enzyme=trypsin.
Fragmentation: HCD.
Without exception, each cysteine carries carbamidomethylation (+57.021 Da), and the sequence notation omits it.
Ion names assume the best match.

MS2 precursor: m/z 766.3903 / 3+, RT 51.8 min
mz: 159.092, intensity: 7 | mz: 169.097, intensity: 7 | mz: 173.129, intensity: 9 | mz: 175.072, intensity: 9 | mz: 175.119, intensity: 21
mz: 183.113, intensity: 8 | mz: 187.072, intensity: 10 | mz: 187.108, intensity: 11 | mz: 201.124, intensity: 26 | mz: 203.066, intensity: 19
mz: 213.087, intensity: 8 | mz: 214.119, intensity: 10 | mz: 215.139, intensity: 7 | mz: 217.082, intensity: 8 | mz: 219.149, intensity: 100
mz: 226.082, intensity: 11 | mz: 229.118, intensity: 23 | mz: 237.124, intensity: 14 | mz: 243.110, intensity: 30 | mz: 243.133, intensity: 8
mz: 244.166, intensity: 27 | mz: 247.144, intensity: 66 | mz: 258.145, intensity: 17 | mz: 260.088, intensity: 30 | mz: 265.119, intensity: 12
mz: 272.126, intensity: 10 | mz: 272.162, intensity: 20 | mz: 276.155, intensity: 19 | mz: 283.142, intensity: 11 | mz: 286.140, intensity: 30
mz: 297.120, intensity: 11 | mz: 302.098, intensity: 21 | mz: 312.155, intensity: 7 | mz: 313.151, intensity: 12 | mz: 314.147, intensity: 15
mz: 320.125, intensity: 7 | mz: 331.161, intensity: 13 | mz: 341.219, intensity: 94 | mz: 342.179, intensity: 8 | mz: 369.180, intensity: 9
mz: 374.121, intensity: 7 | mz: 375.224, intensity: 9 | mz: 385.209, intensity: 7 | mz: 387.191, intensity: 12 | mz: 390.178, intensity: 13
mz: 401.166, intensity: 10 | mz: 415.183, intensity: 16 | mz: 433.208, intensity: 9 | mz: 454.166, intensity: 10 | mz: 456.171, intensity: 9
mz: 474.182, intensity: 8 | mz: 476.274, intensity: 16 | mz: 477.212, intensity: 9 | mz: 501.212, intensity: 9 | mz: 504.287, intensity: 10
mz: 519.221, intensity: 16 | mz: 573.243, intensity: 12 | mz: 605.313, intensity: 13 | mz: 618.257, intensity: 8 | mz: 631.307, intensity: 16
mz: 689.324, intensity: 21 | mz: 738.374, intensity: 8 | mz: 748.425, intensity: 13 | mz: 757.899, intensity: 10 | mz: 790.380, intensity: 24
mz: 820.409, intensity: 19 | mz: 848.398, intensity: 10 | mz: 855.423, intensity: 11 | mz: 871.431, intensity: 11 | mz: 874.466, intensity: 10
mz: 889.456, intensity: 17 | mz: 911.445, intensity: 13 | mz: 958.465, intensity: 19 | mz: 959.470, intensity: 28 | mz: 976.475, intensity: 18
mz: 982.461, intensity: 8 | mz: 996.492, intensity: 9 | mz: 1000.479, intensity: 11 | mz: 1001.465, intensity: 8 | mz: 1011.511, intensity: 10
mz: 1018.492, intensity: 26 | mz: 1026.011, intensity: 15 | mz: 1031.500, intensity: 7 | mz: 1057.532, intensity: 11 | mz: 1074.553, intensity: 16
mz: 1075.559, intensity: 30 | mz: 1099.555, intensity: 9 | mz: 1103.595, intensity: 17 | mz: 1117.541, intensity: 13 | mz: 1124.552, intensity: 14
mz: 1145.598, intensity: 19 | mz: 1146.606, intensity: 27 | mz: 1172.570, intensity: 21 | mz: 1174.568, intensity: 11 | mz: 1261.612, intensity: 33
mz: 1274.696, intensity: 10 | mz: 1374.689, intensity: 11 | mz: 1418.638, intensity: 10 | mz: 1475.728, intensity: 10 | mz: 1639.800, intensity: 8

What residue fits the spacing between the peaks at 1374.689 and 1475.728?
Observed 101.039, residue mass 101.048, matched to threonine (T).

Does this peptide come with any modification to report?
None to report.

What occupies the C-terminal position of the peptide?
Lysine (K)

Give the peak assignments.
mz,ion
276.155,y2
375.224,y3
476.274,y4
605.313,y5
996.492,y8
1124.552,y9
1261.612,y10
631.307,y10^2
1374.689,y11
1475.728,y12
738.374,y12^2
855.423,y14^2
976.475,y16^2
1026.011,y17^2
1099.555,y18^2
247.144,b2
790.380,b13^2
911.445,b15^2
1011.511,b17^2
258.145,y2-H2O
219.149,a2
314.147,internal NQA
342.179,internal VNQ
477.212,internal NQAY

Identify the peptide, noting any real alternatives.
1) VFVNQAYTIHQDYLETVEK: 0.99